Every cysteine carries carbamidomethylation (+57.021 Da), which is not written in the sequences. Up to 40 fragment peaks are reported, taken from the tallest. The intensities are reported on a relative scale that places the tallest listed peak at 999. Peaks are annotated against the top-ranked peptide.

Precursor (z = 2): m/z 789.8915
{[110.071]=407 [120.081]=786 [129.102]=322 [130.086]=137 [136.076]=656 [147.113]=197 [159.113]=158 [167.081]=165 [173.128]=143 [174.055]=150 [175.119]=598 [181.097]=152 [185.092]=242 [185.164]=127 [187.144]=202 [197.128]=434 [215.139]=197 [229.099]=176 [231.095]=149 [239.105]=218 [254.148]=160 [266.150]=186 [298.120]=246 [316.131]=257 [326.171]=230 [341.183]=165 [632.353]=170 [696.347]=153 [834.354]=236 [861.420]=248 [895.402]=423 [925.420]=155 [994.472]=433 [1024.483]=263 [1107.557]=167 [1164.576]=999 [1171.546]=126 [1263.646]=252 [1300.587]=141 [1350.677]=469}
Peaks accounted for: imm(Y) at 136.08 | internal-PS-H2O at 167.08 | y1+ at 175.12 | internal-PS at 185.09 | b2+ at 229.10 | b3-H2O+ at 298.12 | b3+ at 316.13 | internal-PSVG at 341.18 | y6+ at 895.40 | y7+ at 994.47 | y8+ at 1107.56 | y9+ at 1164.58 | y10+ at 1263.65 | y11+ at 1350.68
What it could be:
- MPSVGLVNQWYER (very high)
Calculated monoisotopic mass: 1577.7660 Da; Mass error: +1.5 ppm; Share of listed intensity explained: 47%; Cleavages seen: 7 of 12; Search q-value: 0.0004; Order not shown by the fragments: M1-P2, N8-E12

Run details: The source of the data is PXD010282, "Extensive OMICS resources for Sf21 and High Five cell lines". Species listed for the study: Spodoptera frugiperda and Trichoplusia ni. Conditions of this sample: strain: Sf21; material: cells; extract: tryptic peptides, high pH reversed-phase prefractionated; method: MaxQuant Andromeda peak list, HCD FTMS. Protease: trypsin. The software merged each recognised isotope cluster into one peak at charge 1.